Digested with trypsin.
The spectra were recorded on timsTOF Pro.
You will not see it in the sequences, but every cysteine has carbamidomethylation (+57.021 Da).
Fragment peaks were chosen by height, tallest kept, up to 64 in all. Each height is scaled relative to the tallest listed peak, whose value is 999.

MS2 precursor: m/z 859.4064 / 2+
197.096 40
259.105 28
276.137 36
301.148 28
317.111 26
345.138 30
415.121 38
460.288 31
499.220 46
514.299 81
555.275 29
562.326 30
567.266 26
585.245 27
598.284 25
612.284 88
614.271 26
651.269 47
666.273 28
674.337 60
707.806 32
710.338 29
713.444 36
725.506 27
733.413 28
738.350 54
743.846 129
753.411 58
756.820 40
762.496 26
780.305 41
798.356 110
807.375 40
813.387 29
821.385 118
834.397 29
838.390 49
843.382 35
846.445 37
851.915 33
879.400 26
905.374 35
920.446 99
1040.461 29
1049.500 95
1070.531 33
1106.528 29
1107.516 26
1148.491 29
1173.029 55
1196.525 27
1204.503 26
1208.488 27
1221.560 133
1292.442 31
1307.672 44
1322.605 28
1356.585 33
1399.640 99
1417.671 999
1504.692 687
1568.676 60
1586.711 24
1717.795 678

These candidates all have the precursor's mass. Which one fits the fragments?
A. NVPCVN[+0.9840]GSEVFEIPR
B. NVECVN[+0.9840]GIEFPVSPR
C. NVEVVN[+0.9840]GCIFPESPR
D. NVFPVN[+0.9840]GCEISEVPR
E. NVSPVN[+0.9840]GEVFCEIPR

E. b and y ions with a match: 2 for A, 1 for B, 1 for C, 1 for D and 10 for E.

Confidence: confident, 98%
Peak identities: y4 = 514.299 | y5 = 674.337 | y6 = 821.385 | y7 = 920.446 | y8 = 1049.500 | y9 = 1106.528 | y10 = 1221.560 | y12 = 1417.671 | y13 = 1504.692 | b3 = 301.148 | b6 = 612.284 | b8 = 798.356 | b11 = 1204.503 | y12-H2O = 1399.640 | y13-H2O++ = 743.846 | y14-NH3 = 1586.711 | b2-NH3 = 197.096 | b9-H2O = 879.400